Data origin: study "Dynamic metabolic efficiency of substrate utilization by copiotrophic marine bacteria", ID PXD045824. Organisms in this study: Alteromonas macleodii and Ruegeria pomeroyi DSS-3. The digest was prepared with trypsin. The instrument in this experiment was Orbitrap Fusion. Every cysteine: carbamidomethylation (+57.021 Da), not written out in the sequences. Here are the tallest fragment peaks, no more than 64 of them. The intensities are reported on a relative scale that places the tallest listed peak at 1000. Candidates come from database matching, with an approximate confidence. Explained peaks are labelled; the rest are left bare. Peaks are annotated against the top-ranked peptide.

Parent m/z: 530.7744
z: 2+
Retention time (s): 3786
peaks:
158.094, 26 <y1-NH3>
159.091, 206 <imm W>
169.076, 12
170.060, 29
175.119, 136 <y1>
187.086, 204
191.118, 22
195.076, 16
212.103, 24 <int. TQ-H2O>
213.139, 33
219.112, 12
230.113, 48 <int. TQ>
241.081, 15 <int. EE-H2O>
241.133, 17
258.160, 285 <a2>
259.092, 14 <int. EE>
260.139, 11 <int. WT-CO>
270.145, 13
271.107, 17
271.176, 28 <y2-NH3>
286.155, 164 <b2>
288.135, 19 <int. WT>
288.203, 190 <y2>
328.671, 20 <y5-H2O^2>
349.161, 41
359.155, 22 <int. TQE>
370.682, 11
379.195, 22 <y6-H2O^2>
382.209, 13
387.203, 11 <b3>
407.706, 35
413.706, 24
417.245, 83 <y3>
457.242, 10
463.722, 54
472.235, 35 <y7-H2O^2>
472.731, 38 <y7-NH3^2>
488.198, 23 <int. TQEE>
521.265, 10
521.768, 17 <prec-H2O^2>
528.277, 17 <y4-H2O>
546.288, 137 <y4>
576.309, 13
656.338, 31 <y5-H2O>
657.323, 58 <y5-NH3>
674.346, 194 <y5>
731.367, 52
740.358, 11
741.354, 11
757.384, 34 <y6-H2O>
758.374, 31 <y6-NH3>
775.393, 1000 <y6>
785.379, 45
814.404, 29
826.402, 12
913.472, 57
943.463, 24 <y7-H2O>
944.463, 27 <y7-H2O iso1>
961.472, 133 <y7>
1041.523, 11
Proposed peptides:
* VWTQEELR	very strong
Modified residues: none; Monoisotopic mass: 1059.5349 Da; Precursor mass error: -0.6 ppm; Matched intensity: 79%; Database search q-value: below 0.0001; Measured neutral mass: 1059.534 Da